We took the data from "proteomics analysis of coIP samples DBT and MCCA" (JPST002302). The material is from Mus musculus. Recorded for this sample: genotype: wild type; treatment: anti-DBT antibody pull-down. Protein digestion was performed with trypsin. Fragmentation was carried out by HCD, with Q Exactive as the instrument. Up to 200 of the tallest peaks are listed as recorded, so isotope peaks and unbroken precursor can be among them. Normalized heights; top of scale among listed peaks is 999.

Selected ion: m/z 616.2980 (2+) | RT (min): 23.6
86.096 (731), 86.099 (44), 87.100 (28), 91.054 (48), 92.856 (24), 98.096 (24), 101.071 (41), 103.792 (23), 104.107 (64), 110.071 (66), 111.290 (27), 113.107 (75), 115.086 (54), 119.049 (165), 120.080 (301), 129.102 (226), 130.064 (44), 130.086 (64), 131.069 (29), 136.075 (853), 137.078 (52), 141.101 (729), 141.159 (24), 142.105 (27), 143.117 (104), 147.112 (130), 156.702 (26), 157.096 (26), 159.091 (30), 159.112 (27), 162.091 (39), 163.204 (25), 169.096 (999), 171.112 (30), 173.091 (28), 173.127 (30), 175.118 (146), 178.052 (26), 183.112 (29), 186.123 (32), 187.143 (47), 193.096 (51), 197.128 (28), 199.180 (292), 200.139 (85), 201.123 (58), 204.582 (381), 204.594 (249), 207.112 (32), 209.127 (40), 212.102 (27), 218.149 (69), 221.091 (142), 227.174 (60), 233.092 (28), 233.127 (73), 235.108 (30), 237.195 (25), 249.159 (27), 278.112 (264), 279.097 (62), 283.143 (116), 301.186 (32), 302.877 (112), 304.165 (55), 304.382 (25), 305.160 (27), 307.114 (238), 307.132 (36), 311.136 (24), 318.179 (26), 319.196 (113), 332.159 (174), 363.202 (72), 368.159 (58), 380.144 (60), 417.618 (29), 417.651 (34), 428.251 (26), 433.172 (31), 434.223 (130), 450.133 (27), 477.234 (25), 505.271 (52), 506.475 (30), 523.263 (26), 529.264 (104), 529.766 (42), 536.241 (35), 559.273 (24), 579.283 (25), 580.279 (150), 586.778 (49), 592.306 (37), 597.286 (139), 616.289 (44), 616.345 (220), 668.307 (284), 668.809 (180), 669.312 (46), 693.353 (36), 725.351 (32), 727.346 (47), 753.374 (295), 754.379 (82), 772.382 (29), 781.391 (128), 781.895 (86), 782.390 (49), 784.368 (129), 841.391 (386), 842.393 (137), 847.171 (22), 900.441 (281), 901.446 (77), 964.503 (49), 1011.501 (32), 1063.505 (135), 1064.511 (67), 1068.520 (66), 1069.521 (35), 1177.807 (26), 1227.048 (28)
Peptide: [+26.0157]-AAYFGVYDTAK
Est. probability: 85%
Alternative assignments: n/a
Calculated mass: 1230.5921 Da
Mass error: -8.6 ppm
Intensity explained: 44%
Backbone bonds with an ion: 8 of 10
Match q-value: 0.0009
Taxon: Mus musculus
Ions assigned:
m/z 120.080: imm. F
m/z 129.102: y1-H2O+
m/z 130.086: y1-NH3+
m/z 136.075: imm. Y
m/z 137.078: imm. Y isotope
m/z 141.101: a2+
m/z 142.105: a2+ isotope
m/z 147.112: y1+
m/z 157.096: int GV
m/z 169.096: b2+
m/z 173.091: int TA
m/z 200.139: y2-H2O+
m/z 201.123: y2-NH3+
m/z 207.112: int AY-CO
m/z 218.149: y2+
m/z 235.108: int AY
m/z 279.097: int YD
m/z 283.143: int YF-CO
m/z 301.186: y3-H2O+
m/z 304.165: a3+
m/z 311.136: int YF
m/z 319.196: y3+
m/z 332.159: b3+
m/z 368.159: int YFG
m/z 380.144: int YDT
m/z 434.223: y4+
m/z 597.286: y5+
m/z 753.374: y7+
m/z 754.379: y7+ isotope
m/z 900.441: y8+
m/z 901.446: y8+ isotope
m/z 1063.505: y9+
m/z 1064.511: y9+ isotope